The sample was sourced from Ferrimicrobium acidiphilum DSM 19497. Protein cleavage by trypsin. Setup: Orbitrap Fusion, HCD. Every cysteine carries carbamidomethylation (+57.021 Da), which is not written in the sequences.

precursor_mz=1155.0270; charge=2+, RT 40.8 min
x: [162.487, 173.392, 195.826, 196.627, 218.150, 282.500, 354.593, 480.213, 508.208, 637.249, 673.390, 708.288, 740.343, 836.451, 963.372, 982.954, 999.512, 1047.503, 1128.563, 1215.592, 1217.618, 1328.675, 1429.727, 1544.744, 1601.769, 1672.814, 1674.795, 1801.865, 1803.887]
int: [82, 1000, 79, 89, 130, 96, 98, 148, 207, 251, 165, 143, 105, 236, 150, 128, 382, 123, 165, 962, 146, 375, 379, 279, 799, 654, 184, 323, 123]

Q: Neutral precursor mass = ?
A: 2308.039 Da, found by subtracting 1.00728 from the m/z and multiplying the difference by 2.

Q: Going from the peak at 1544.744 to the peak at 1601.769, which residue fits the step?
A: The gap equals 57.025 and corresponds to glycine (G), which has a residue mass of 57.021.

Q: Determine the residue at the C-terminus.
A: Lysine, i.e. K.

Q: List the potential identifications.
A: TDAGYEAGDTISQ[+0.9840]YYDNLIAK, probability 99%

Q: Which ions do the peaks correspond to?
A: 1215.59 = y10; 1601.77 = y14; 1672.81 = y15; 999.51 = y8; 1429.73 = y12; 1328.68 = y11; 1801.87 = y16; 1544.74 = y13; 637.25 = b6; 836.45 = y7; 508.21 = b5; 673.39 = y6; 1128.56 = y9; 963.37 = b10-H2O; 480.21 = a5; 708.29 = b7; 218.15 = y2; 982.95 = y17 2+

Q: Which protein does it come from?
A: biotin carboxylase (accA1, A0A0D8FYI1), residues 368 to 388.